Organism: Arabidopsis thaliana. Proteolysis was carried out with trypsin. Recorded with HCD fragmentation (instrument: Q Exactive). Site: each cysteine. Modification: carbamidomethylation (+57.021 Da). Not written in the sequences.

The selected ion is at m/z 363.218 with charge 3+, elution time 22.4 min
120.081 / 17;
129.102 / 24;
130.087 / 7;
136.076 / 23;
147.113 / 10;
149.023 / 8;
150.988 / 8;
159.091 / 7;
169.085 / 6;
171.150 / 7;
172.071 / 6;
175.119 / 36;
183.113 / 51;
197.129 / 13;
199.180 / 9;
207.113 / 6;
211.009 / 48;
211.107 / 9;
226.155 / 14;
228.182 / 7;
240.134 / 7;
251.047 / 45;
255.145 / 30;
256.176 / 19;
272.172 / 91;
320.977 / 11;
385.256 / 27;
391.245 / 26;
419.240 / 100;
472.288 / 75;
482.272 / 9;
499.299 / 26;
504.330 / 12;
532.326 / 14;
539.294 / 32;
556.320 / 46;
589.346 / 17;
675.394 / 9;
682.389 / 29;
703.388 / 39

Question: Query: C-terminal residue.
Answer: R (arginine).

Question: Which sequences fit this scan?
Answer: RVYIGNIPR
Certainty: firm, 99%
Runners-up: none close

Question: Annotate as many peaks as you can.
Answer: {"175.119": "y1", "272.172": "y2", "385.256": "y3", "499.299": "y4", "556.320": "y5", "256.176": "b2", "419.240": "b3", "532.326": "b4", "589.346": "b5", "703.388": "b6", "255.145": "y2-NH3", "482.272": "y4-NH3", "539.294": "y5-NH3", "120.081": "b2-NH3^2", "228.182": "a2", "391.245": "a3", "504.330": "a4", "675.394": "a6", "172.071": "GN internal", "136.076": "immonium Y"}

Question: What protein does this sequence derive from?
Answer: Small ribosomal subunit protein cS22 (PSRP2, Q8VYM4), residues 77 to 85 (shared; other genes: 2).

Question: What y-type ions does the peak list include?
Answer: y1, y2, y3, y4 and y5.

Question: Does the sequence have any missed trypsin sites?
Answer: 1, C-terminal to R1.